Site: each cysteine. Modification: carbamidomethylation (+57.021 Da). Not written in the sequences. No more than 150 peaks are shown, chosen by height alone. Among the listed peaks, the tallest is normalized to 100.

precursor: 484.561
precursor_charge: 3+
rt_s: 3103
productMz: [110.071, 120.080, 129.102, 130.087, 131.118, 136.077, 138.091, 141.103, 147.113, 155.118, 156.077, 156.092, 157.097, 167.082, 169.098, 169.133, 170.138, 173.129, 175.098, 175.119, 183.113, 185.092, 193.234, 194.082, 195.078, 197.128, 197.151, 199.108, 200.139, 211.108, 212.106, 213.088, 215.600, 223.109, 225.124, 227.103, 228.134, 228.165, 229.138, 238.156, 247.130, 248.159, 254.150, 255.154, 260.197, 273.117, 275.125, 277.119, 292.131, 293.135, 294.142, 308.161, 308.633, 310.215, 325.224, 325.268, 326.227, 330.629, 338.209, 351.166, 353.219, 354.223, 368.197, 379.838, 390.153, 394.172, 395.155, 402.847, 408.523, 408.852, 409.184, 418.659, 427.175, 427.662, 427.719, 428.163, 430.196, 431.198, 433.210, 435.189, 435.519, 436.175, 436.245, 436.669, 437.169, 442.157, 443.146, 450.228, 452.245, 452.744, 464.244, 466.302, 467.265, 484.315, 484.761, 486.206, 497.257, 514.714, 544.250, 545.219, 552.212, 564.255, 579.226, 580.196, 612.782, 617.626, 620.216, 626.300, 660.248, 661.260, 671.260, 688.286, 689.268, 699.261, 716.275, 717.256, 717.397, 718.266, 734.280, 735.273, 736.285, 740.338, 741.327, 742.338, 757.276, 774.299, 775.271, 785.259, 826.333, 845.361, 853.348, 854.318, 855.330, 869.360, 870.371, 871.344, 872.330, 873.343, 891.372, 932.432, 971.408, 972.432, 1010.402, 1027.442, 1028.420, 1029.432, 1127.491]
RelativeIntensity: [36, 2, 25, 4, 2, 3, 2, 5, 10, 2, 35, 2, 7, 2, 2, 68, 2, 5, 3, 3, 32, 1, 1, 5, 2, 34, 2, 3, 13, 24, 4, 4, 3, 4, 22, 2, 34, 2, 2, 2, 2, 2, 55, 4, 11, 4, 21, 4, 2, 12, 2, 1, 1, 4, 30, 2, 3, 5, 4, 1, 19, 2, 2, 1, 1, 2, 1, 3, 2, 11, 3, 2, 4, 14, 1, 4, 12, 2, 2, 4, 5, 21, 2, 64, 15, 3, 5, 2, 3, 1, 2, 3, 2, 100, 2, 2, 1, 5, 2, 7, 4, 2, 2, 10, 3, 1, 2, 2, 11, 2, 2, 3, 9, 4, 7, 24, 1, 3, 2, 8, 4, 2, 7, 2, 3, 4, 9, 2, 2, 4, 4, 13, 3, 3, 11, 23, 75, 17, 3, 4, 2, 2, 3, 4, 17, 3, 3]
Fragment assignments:
mz,ion
156.08,y1+
293.14,y2+
430.20,y3+
215.60,y3++
545.22,y4+
273.12,y4++
660.25,y5+
330.63,y5++
775.27,y6+
872.33,y7+
436.67,y7++
971.41,y8+
486.21,y8++
1028.42,y9+
514.71,y9++
1127.49,y10+
564.26,y10++
612.78,y11++
408.85,y11+++
228.13,b2+
275.13,y2-H2O+
757.28,y6-H2O+
854.32,y7-H2O+
427.66,y7-H2O++
1010.40,y9-H2O+
211.11,b2-NH3+
308.16,b3-NH3+
464.24,b5-NH3+
200.14,a2+
254.15,int PVG
353.22,int PVGV
390.15,int DHH
717.26,int PN(+0.98)DDHH
110.07,imm. H
229.14,b2+ isotope
255.15,int PVG isotope
354.22,int PVGV isotope
409.18,y11+++ isotope
428.16,y7-H2O++ isotope
431.20,y3+ isotope
437.17,y7++ isotope
1029.43,y9+ isotope
Candidate sequences:
  LNPVGVPN(+0.98)DDHHH (almost certain, 98%)
PTMs: deamidation on N8 | Backbone bonds with an ion: 11 of 12 | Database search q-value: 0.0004 | From protein: Cytochrome c oxidase subunit 4, mitochondrial (COX4, P04037) | Species: Saccharomyces cerevisiae

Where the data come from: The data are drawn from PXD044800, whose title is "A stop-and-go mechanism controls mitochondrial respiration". The sample was obtained from Saccharomyces cerevisiae. Conditions of this sample: material: mitochondria. Peptides were produced with trypsin as the protease. Data were collected on Orbitrap Exploris 480.